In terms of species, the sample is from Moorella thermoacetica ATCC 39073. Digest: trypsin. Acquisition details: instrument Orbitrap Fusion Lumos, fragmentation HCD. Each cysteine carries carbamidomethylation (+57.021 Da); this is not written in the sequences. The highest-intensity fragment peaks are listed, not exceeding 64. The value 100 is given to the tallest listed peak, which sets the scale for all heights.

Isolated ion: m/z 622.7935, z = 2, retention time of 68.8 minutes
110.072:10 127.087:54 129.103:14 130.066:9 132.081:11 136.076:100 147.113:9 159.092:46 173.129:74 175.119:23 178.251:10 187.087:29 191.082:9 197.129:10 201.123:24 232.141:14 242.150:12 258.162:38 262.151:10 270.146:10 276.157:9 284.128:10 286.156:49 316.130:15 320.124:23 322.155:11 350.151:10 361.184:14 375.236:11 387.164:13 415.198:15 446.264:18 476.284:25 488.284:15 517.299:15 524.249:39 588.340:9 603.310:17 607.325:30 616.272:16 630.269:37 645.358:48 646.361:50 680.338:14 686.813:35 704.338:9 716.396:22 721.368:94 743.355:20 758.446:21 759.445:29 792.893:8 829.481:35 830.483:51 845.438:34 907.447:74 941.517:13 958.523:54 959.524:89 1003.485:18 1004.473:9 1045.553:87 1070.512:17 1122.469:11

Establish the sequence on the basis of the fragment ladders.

The precursor ion (m/z 622.7935, charge 2+) has a neutral mass of 1243.572 Da.

Beginning at water plus a proton (19.018), read the y ions from the C-terminus:
y1 175.119: +156.101 = R
y2 262.151: +87.032 = S
y3 375.236: +113.085 = L/I
y4 476.284: +101.048 = T
y5 607.325: +131.041 = M
y6 721.368: +114.043 = N
y7 907.447: +186.079 = W
y8 1070.512: +163.065 = Y
The gap from the last y ion to the whole peptide (MH+) is 174.07, which corresponds to tentatively S + S

These singly charged ions give only part of the sequence: {174.07}YWNMTLSR. Each L may be isoleucine.

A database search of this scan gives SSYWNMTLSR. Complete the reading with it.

Gap 174.07 -> SS (174.064)
The whole peptide comes to 1243.566 Da, against 1243.572 measured.

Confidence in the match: 0.99
Assignments:
  175.12 y1
  262.15 y2
  375.24 y3
  476.28 y4
  607.33 y5
  721.37 y6
  361.18 y6(2+)
  907.45 y7
  1070.51 y8
  704.34 y6-NH3
  320.12 b3-H2O
  136.08 immonium Y
  159.09 immonium W